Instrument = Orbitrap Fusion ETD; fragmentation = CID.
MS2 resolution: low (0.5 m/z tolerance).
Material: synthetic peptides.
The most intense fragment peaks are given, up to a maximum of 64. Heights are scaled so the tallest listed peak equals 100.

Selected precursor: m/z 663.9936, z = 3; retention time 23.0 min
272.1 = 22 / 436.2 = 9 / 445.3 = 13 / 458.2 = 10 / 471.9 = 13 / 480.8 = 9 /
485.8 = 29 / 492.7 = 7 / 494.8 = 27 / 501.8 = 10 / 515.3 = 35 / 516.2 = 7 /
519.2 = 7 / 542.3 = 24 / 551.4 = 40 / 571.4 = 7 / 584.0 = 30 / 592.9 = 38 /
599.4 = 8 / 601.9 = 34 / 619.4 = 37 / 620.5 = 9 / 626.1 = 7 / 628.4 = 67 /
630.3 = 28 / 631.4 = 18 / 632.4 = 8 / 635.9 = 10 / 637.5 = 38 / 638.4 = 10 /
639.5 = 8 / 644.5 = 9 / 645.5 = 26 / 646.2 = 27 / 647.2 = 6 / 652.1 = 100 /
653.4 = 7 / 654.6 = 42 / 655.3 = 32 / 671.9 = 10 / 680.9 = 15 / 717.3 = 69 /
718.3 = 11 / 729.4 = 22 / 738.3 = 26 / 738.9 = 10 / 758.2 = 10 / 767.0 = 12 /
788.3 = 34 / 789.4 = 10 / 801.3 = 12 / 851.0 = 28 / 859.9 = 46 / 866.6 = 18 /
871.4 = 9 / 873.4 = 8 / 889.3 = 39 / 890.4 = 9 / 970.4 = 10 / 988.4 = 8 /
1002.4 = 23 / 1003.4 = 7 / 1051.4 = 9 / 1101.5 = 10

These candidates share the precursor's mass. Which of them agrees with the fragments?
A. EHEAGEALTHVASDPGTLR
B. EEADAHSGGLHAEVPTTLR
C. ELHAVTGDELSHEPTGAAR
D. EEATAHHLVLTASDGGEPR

EEATAHHLVLTASDGGEPR, choice D. The number of matched b and y ions is 4 for A, 7 for B, 4 for C and 22 for D.

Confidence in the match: 0.99
Matched peaks: 272.1: y2; 445.3: y9(2+) or b8(2+); 458.2: y4; 485.8: b9-18(2+); 494.8: b9(2+); 501.8: y10(2+); 515.3: y5; 516.2: y5 13C; 542.3: b10-18(2+) or y11-18(2+); 551.4: y11(2+) or b10(2+); 592.9: b11-18(2+); 601.9: b11(2+); 628.4: b12-18(2+); 630.3: y6; 637.5: b12(2+); 671.9: b13-18(2+); 680.9: b13(2+); 717.3: y7; 718.3: y7 13C; 729.4: b14-18(2+); 738.3: b14(2+); 767.0: b15(2+); 788.3: y8; 789.4: y8 13C; 851.0: b17-18(2+); 859.9: b17(2+); 866.6: y17(2+); 871.4: b8-18 or y9-18; 889.3: y9 or b8; 988.4: b9; 1002.4: y10; 1003.4: y10 13C; 1101.5: y11 or b10